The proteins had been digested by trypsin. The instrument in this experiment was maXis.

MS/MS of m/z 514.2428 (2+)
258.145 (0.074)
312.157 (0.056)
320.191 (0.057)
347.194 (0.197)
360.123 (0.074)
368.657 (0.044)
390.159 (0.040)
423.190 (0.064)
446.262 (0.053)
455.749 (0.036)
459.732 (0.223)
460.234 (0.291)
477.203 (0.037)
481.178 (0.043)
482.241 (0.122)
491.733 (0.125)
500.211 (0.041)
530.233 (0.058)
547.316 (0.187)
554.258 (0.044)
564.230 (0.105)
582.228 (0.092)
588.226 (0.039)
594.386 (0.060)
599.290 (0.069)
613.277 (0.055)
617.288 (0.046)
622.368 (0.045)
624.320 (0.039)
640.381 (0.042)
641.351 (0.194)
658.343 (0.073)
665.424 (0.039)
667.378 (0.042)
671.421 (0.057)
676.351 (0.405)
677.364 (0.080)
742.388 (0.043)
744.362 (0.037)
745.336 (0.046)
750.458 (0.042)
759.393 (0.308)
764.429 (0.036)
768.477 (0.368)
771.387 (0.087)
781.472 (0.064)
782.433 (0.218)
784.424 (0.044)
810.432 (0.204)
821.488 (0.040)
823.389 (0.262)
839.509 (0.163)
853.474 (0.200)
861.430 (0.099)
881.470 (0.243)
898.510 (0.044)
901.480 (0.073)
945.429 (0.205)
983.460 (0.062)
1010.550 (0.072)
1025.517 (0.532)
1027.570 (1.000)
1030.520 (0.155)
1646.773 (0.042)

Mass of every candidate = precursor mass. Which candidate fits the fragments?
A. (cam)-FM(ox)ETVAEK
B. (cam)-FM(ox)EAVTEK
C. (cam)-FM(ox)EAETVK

The answer is (cam)-FM(ox)ETVAEK, option A.

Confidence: probable, 90%
Annotation: y2-H2O = 258.15, y3 = 347.19, y4 = 446.26, b3 = 481.18, prec-CH4SO²⁺ = 482.24, y5 = 547.32, b4 = 582.23, y6-H2O = 658.34, y6 = 676.35, y7-CH4SO = 759.39, y7 = 823.39